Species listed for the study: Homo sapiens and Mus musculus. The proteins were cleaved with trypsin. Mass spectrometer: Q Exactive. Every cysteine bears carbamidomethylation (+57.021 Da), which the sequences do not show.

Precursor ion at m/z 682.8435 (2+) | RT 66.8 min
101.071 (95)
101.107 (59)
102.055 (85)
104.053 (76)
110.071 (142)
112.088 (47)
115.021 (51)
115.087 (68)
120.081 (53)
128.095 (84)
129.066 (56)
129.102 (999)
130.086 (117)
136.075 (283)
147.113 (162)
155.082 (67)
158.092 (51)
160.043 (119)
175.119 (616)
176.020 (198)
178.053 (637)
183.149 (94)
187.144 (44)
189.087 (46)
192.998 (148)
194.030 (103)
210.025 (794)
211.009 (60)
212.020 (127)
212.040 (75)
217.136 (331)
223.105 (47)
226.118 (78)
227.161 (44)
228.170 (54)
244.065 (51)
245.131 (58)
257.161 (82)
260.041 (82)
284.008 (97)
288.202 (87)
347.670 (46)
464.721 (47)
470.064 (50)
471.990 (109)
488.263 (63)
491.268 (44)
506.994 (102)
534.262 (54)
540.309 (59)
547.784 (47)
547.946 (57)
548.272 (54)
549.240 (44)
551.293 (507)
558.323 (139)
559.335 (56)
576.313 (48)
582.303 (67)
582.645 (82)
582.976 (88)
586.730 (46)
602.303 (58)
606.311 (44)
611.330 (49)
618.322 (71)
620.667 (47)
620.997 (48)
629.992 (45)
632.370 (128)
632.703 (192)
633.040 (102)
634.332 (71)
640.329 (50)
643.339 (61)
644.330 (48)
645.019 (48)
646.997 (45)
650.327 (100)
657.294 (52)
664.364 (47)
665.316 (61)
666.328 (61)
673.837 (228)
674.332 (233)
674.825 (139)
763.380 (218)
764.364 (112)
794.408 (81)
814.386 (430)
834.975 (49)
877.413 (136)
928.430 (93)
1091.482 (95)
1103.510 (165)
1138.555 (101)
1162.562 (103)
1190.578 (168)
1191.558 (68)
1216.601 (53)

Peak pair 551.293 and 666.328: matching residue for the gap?
Between the peaks lies a gap of 115.035, matching aspartate (D), for which the residue mass is 115.027.

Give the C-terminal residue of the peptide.
That is arginine (R).

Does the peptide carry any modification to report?
The answer is no.

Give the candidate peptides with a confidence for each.
MLSRNPDNYVR - 99%

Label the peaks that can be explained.
| m/z | ion |
|---|---|
| 104.053 | immonium M |
| 112.088 | immonium R-NH3 |
| 136.075 | immonium Y |
| 158.092 | y1-NH3 |
| 175.119 | y1 |
| 217.136 | a2 |
| 245.131 | b2 |
| 257.161 | y2-NH3 |
| 464.721 | b8++ |
| 488.263 | b4 |
| 534.262 | y4-NH3 |
| 551.293 | y4 |
| 602.303 | b5 |
| 666.328 | y5 |
| 673.837 | precursor-H2O++ |
| 674.332 | precursor-NH3++ |
| 763.380 | y6 |
| 814.386 | b7 |
| 877.413 | y7 |
| 928.430 | b8 |
| 1091.482 | b9 |
| 1103.510 | y9-NH3 |
| 1162.562 | a10 |
| 1190.578 | b10 |
| 1216.601 | y10-NH3 |

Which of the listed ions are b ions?
b2, b4, b5, b7, b8, b9 and b10.

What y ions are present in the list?
y1, y4, y5, y6 and y7.

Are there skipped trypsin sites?
The peptide has 1, after R4.

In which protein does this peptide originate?
DDB1- and CUL4-associated factor 13 (DCAF13, Q9NV06, Homo sapiens), residues 5 to 15 (shared; other genes: 1).